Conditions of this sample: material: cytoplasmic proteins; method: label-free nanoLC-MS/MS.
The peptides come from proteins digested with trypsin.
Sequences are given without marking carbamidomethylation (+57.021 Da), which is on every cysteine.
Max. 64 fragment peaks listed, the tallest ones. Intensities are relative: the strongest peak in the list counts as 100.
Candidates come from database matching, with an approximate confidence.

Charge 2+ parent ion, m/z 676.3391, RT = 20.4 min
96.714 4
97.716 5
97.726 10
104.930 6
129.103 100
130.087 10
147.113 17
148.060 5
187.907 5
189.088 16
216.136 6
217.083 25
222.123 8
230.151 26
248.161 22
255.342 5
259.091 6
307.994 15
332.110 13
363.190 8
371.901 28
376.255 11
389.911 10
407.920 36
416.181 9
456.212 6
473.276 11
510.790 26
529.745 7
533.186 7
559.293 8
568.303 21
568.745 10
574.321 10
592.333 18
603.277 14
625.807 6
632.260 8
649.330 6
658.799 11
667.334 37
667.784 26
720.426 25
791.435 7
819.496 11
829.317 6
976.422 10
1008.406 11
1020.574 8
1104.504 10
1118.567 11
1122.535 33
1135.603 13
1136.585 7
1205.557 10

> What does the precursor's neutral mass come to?
Mass (neutral) 1350.664 Da, computed as (m/z − 1.00728) × 2.

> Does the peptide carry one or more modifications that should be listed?
No modifications to list.

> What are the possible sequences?
- SEDSNVKTDKTK [0.99]

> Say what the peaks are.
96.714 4 none
97.716 5 none
97.726 10 none
104.930 6 none
129.103 100 y(1)-18
130.087 10 y(1)-17
147.113 17 y(1)
148.060 5 none
187.907 5 none
189.088 16 a(2)
216.136 6 none
217.083 25 b(2)
222.123 8 none
230.151 26 y(2)-18
248.161 22 y(2)
255.342 5 none
259.091 6 none
307.994 15 none
332.110 13 b(3)
363.190 8 none
371.901 28 none
376.255 11 y(3)
389.911 10 none
407.920 36 none
416.181 9 internal DSNV
456.212 6 none
473.276 11 y(4)-18
510.790 26 y(9)^2+
529.745 7 none
533.186 7 b(5)
559.293 8 y(10)-18^2+
568.303 21 y(10)^2+
568.745 10 none
574.321 10 y(5)-18
592.333 18 y(5)
603.277 14 none
625.807 6 none
632.260 8 b(6)
649.330 6 none
658.799 11 none
667.334 37 precursor-18^2+
667.784 26 none
720.426 25 y(6)
791.435 7 none
819.496 11 y(7)
829.317 6 none
976.422 10 b(9)
1008.406 11 none
1020.574 8 y(9)
1104.504 10 none
1118.567 11 y(10)-17
1122.535 33 none
1135.603 13 y(10)
1136.585 7 none
1205.557 10 b(11)

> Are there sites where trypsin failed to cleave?
2: after K7 and K10.

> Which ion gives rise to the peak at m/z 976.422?
m/z: 976.422 | Ion: b(9) | Description: the first 9 residues (SEDSNVKTD), charge 1+

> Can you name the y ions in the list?
y1, y2, y3, y5, y6, y7, y9 and y10.